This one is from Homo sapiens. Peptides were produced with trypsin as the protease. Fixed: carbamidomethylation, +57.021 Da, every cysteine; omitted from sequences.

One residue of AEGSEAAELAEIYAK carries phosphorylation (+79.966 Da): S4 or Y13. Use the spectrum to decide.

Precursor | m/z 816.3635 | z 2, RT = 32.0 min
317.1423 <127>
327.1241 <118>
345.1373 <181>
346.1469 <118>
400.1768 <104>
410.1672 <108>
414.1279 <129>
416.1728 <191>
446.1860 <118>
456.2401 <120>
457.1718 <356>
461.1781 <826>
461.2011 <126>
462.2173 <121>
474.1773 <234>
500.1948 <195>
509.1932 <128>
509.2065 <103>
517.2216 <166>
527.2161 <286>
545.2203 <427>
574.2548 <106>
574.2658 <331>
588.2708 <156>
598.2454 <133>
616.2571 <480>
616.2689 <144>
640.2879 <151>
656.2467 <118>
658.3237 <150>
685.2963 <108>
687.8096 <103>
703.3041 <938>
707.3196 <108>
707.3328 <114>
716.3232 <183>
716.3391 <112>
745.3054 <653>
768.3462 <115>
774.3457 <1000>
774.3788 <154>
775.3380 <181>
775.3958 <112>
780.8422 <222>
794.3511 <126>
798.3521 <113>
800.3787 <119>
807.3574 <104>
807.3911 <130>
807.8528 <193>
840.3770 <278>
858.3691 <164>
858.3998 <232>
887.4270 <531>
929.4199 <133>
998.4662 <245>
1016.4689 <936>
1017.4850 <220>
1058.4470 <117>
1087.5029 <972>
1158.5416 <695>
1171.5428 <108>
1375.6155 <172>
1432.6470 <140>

A fit to y5+ at 703.3041, y6+ at 774.3457 and y9+ at 1087.5029 is obtained with Y13 and not with S4. The modification sits at Y13, so the peptide is AEGSEAAELAEIY[+79.9663]AK.

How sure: 99%
Annotation:
- y6+, 774.3457
- y9+, 1087.5029
- y5+, 703.3041
- y8+, 1016.4689
- y3+, 461.1781
- y10+, 1158.5416
- b8+, 745.3054
- y7+, 887.4270
- b7+, 616.2571
- b6+, 545.2203
- y4+, 574.2658
- b6-H2O+, 527.2161
- b9-H2O+, 840.3770
- y8-H2O+, 998.4662
- b5+, 474.1773
- y14++, 780.8422
- precursor-NH3++, 807.8528
- y13++, 716.3232
- b4+, 345.1373
- a6+, 517.2216
- b9+, 858.3691
- b7-H2O+, 598.2454
- b10+, 929.4199
- a4+, 317.1423
- b4-H2O+, 327.1241
- a5+, 446.1860
- b11+, 1058.4470
- y5-H2O+, 685.2963
- y13-H2O++, 707.3196
- b12+, 1171.5428
- precursor-H2O++, 807.3574
- y12++, 687.8096